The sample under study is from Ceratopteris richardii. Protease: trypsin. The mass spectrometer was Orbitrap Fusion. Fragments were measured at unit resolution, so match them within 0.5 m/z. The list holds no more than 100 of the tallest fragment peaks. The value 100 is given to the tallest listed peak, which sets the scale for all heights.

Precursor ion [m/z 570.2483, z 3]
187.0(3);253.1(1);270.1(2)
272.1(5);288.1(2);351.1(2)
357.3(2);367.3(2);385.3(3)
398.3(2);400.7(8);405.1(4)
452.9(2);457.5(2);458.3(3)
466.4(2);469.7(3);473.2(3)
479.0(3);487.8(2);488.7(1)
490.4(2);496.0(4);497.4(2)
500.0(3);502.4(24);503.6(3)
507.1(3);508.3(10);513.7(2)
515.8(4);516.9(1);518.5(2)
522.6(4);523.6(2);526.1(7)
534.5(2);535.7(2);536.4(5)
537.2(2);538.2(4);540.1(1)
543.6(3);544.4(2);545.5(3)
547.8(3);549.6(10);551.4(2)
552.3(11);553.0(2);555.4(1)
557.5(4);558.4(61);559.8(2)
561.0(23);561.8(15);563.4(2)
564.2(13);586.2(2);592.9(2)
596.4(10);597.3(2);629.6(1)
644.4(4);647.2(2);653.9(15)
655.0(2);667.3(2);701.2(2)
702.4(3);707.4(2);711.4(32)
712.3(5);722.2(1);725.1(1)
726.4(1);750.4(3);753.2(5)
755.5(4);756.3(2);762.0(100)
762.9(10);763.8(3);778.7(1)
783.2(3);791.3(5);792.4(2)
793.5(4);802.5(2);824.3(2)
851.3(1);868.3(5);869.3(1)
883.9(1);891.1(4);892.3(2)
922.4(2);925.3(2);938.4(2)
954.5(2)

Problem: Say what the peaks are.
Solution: y5 (507.1) | y6 +H (644.4) | y8^2 +VG (400.7) | y9^2 +D (458.3) | y11^2 +FE (596.4) | y12^2 +D (653.9) | y13^2 +D (711.4) | y14^2 +T (762.0) | y14^3 (508.3) | b2 +DA (187.0) | y14-H2O^3 (502.4) | b3-H2O (270.1) | b6-H2O (647.2) | p-H2O^3 (564.2)

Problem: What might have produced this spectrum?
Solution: DATDDFEDVGHSTTAK
Confidence in the match: very high, 99%
Not ruled out: none close

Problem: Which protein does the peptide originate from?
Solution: Cytochrome b5 heme-binding domain-containing protein (KP509_31G028300, A0A8T2QYM3), residues 54 to 69.

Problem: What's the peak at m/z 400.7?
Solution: It is y8^2 at m/z 400.7: the last 8 residues (VGHSTTAK), charge 2+.

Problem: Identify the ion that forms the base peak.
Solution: m/z 762.0, ion y14^2, the last 14 residues (TDDFEDVGHSTTAK), charge 2+.